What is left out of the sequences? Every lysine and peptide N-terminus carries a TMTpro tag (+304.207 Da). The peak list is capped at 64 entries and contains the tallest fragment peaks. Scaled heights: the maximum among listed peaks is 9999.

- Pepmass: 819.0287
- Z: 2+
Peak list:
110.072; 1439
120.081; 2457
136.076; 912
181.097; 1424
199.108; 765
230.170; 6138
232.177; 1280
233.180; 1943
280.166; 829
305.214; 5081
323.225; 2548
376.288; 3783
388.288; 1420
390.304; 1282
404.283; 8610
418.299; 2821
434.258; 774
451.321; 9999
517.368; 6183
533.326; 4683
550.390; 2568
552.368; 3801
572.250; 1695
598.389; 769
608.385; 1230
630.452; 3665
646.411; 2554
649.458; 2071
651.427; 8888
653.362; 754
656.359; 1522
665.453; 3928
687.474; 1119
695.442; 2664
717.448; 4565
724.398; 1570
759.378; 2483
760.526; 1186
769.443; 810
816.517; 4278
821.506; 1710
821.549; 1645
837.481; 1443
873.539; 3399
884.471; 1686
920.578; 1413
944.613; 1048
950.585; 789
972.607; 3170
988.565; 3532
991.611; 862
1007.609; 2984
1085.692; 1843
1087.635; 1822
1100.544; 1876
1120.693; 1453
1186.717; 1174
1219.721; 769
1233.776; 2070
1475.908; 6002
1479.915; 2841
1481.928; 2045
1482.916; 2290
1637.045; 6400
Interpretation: VLLGEGVLTK
Posterior probability: 50%
Alternative assignments: VLIGEGVLTK (50%)
The I/L forms fit the peaks equally well.
Neutral mass: 1636.043 Da
Peak labels (first sequence):
ion	m/z
intact tag	305.214
a_1	376.288
b_1	404.283
y_1	451.321
b_2	517.368
y_2	552.368
y_9-18^2	608.385
b_3	630.452
y_3	665.453
b_4	687.474
b_5	816.517
y_5	821.549
b_6	873.539
a_7	944.613
y_6	950.585
b_7	972.607
y_7	1007.609
b_8	1085.692
y_8	1120.693
y_9	1233.776
prec	1637.045

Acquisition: Organism: Homo sapiens. The peptides come from proteins digested with trypsin. Instrument for these spectra: Q Exactive HF-X. The peak lists were processed by MaxQuant, which moves fragments of known charge to their 1+ m/z.